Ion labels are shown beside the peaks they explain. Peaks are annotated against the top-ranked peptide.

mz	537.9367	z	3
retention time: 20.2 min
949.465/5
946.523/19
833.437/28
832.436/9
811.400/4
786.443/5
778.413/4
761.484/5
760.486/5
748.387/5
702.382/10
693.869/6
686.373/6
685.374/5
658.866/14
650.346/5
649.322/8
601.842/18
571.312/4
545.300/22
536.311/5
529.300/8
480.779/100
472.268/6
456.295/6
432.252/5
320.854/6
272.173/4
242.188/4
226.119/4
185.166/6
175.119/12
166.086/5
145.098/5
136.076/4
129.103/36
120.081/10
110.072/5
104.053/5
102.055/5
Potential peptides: not identified
Neutral mass: 1610.788 Da

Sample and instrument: The sample originates from Desulfofundulus sp. TPOSR. Sample details: strain: TPOSR (DSM 110707); genome: GCF_011393055.1; material: cells; treatment: lactate (20 mM) as electron donor; time: mid-exponential phase. The protease here was trypsin. Acquired on Orbitrap Exploris 480 with HCD.